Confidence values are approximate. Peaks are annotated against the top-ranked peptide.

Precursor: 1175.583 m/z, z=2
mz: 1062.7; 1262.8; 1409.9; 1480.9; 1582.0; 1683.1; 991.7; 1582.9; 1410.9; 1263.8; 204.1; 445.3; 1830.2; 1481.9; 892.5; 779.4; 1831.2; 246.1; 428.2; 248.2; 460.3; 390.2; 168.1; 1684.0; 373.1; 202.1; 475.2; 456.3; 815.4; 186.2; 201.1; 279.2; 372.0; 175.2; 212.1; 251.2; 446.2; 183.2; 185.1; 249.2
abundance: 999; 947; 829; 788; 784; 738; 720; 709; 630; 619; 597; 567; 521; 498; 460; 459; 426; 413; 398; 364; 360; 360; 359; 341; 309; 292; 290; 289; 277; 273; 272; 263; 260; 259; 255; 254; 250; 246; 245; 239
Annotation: 246.1: b(2) | 248.2: y(2) | 373.1: b(4)-NH3 | 390.2: b(4) | 460.3: y(4) | 779.4: y(6) | 892.5: y(7) | 991.7: y(8) | 1062.7: y(9) | 1262.8: y(11) | 1263.8: y(11) isotope | 1409.9: y(12) | 1410.9: y(12) isotope | 1480.9: y(13) | 1481.9: y(13) isotope | 1582.0: y(14) | 1582.9: y(14) isotope | 1683.1: y(15) | 1684.0: y(15) isotope | 1830.2: y(16) | 1831.2: y(16) isotope
Sequence: MNSGMFTTAFSIAVLYRPDTK, high, 99%
Mods: none | Calculated monoisotopic mass: 2349.1497 Da | Bond coverage: 14 of 20 | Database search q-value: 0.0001 | Protein match: Hexamerin 70c (Hex70c, A0A8U1C2Y4) | Location: 135-155 | Protein's organism: Apis mellifera | Precursor neutral mass: 2349.151 Da | Residues the ladder does not order: M1-N2, S3-G4, S11-I12, Y16-R17, P18-D19, T20-K21

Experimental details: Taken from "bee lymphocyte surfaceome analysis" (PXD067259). Organism: Apis mellifera. The proteins underwent trypsin digestion. The peptide ions were fragmented by HCD; the mass spectrometer was Orbitrap Exploris 240. The fragment scans are low resolution (about ±0.5 m/z).